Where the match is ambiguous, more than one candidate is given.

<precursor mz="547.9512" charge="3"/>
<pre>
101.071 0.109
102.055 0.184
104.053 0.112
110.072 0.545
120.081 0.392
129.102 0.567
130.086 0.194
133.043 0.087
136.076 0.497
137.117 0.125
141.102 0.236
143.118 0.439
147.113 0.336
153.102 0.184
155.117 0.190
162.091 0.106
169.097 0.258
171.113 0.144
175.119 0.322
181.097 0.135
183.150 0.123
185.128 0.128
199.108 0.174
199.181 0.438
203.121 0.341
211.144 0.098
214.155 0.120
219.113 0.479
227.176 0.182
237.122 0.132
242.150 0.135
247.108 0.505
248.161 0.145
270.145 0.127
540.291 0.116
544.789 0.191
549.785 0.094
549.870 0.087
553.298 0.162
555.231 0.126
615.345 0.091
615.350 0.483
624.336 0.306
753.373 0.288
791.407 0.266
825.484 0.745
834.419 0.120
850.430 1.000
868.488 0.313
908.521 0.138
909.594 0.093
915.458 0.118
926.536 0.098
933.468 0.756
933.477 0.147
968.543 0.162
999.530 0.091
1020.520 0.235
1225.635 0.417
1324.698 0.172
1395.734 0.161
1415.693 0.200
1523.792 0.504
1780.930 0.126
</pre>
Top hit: ILMTYSVQDHVEAK(+8)
Certainty: weak
Neutral mass: 1640.832 Da
Ion assignments: y7 at 834.419, y9 +SV at 1020.520, b2 +IL at 227.176, y1-H2O at 137.117, a2 at 199.181, imm. Q at 101.071, imm. E at 102.055, imm. M at 104.053, imm. H at 110.072, imm. Y at 136.076

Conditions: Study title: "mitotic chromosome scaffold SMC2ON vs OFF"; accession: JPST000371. organism=Gallus gallus. Recorded for this sample: material: mitotic chromosome scaffold; silac mix: SMC2 on versus SMC2 off. The digesting enzyme was trypsin. Recorded on LTQ Orbitrap Velos.